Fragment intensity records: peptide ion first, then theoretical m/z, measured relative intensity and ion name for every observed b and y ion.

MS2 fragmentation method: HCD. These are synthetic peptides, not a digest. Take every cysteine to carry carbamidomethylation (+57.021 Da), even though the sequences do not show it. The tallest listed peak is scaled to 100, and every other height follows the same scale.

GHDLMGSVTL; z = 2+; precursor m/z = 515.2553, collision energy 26
132.102 | 30 <y1+>
195.088 | 6 <b2+>
233.150 | 100 <y2+>
310.115 | 4 <b3+>
332.218 | 2 <y3+>
399.184 | 4 <b8++>
423.199 | 9 <b4+>
449.708 | 40 <b9++>
554.239 | 15 <b5+>
611.261 | 11 <b6+>
698.293 | 36 <b7+>
797.361 | 73 <b8+>
898.409 | 31 <b9+>

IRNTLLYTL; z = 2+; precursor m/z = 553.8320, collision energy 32
132.102 | 19 <y1+>
233.150 | 50 <y2+>
485.283 | 5 <b4+>
598.367 | 28 <b5+>
711.451 | 100 <b6+>
874.515 | 69 <b7+>
975.562 | 12 <b8+>

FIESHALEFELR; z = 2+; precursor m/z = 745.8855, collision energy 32
175.119 | 16 <y1+>
261.160 | 32 <b2+>
288.203 | 39 <y2+>
390.202 | 10 <b3+>
417.246 | 5 <y3+>
477.234 | 4 <b4+>
507.772 | 41 <y8++>
551.288 | 32 <y9++>
564.314 | 22 <y4+>
614.293 | 11 <b5+>
615.809 | 29 <y10++>
672.351 | 18 <y11++>
685.330 | 17 <b6+>
693.357 | 28 <y5+>
798.414 | 7 <b7+>
806.441 | 62 <y6+>
877.478 | 100 <y7+>
927.457 | 7 <b8+>
1014.537 | 38 <y8+>
1074.526 | 3 <b9+>
1101.569 | 42 <y9+>
1203.568 | 7 <b10+>
1230.611 | 56 <y10+>
1316.652 | 1 <b11+>
1343.695 | 2 <y11+>

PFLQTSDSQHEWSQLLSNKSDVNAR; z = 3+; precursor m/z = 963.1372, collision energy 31
175.119 | 20 <y1+>
245.128 | 100 <b2+>
358.213 | 39 <b3+>
360.199 | 10 <y3+>
459.267 | 34 <y4+>
486.271 | 15 <b4+>
552.294 | 7 <y10++>
571.267 | 5 <b10++>
574.294 | 10 <y5+>
587.319 | 7 <b5+>
635.789 | 7 <b11++>
661.326 | 29 <y6+>
716.381 | 7 <y13++>
728.828 | 5 <b12++>
789.421 | 20 <y7+>
809.421 | 7 <y14++>
836.374 | 10 <b14++>
873.942 | 7 <y15++>
876.410 | 12 <b8+>
903.464 | 17 <y8+>
942.472 | 17 <y16++>
990.496 | 54 <y9+>
1004.468 | 5 <b9+>
1049.995 | 20 <b18++>
1103.580 | 39 <y10+>
1107.530 | 10 <y19++>
1141.527 | 5 <b10+>
1151.046 | 24 <y20++>
1201.570 | 29 <y21++>
1216.664 | 17 <y11+>
1265.599 | 12 <y22++>
1270.570 | 5 <b11+>
1322.141 | 15 <y23++>
1344.723 | 7 <y12+>
1395.676 | 7 <y24++>
1431.755 | 20 <y13+>
1617.834 | 15 <y14+>
1746.877 | 5 <y15+>

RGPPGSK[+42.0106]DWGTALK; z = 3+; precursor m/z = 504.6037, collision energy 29
147.113 | 20 <y1+>
214.130 | 19 <b2+>
233.132 | 1 <b5++>
260.197 | 15 <y2+>
311.183 | 18 <b3+>
331.234 | 11 <y3+>
338.195 | 5 <y6++>
361.701 | 1 <b7++>
395.708 | 1 <y7++>
419.214 | 5 <b8++>
432.282 | 9 <y4+>
465.257 | 50 <b5+>
480.761 | 13 <y8++>
489.303 | 73 <y5+>
512.254 | 9 <b9++>
540.765 | 6 <b10++>
552.289 | 39 <b6+>
591.289 | 3 <b11++>
649.841 | 1 <y12++>
675.382 | 65 <y6+>
722.394 | 14 <b7+>
790.409 | 100 <y7+>
837.421 | 44 <b8+>
960.515 | 10 <y8+>
1047.547 | 4 <y9+>
1080.522 | 1 <b10+>
1104.568 | 5 <y10+>
1252.607 | 1 <b12+>

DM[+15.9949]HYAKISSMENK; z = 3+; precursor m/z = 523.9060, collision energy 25
147.113 | 20 <y1+>
261.156 | 30 <y2+>
263.070 | 10 <b2+>
381.666 | 20 <b6++>
404.697 | 20 <y7++>
438.208 | 40 <b7++>
481.724 | 10 <b8++>
563.192 | 10 <b4+>
585.795 | 30 <y10++>
608.271 | 30 <y5+>
634.229 | 20 <b5+>
654.324 | 100 <y11++>
655.281 | 20 <b11++>
695.303 | 90 <y6+>
762.324 | 30 <b6+>
808.387 | 20 <y7+>

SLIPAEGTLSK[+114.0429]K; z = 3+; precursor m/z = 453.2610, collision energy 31
147.113 | 46 <y1+>
201.123 | 92 <b2+>
295.187 | 15 <y4++>
314.207 | 13 <b3+>
389.251 | 15 <y2+>
476.283 | 28 <y3+>
522.788 | 100 <y9++>
579.330 | 11 <y10++>
589.367 | 16 <y4+>
690.414 | 11 <y5+>
747.436 | 33 <y6+>
876.479 | 34 <y7+>
947.516 | 35 <y8+>

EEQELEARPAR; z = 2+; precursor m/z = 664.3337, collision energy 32
175.119 | 54 <y1+>
246.156 | 1 <y2+>
259.092 | 12 <b2+>
285.677 | 51 <y5++>
343.209 | 70 <y3+>
350.198 | 5 <y6++>
387.151 | 16 <b3+>
406.741 | 52 <y7++>
471.262 | 8 <y8++>
499.310 | 5 <y4+>
516.194 | 17 <b4+>
535.291 | 100 <y9++>
570.347 | 40 <y5+>
599.812 | 69 <y10++>
629.278 | 9 <b5+>
699.390 | 11 <y6+>
758.320 | 7 <b6+>
812.474 | 9 <y7+>
829.357 | 2 <b7+>
941.516 | 6 <y8+>
985.458 | 19 <b8+>
1069.575 | 3 <y9+>
1153.548 | 18 <b10+>

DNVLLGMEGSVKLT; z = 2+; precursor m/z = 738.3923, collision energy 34
120.066 | 4 <y1+>
230.077 | 100 <b2+>
233.150 | 7 <y2+>
329.146 | 83 <b3+>
361.245 | 19 <y3+>
442.230 | 24 <b4+>
460.313 | 3 <y4+>
547.345 | 1 <y5+>
555.314 | 4 <b5+>
604.366 | 6 <y6+>
612.335 | 3 <b6+>
733.409 | 4 <y7+>
743.376 | 1 <b7+>
864.450 | 3 <y8+>
921.471 | 19 <y9+>
1034.555 | 11 <y10+>
1147.639 | 6 <y11+>

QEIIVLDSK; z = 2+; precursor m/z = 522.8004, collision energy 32
147.113 | 18 <y1+>
234.145 | 100 <y2+>
258.108 | 26 <b2+>
337.708 | 3 <y6++>
349.172 | 35 <y3+>
371.193 | 12 <b3+>
394.250 | 1 <y7++>
462.256 | 56 <y4+>
484.277 | 2 <b4+>
561.324 | 93 <y5+>
674.408 | 59 <y6+>
787.492 | 37 <y7+>
898.488 | 2 <b8+>
916.535 | 6 <y8+>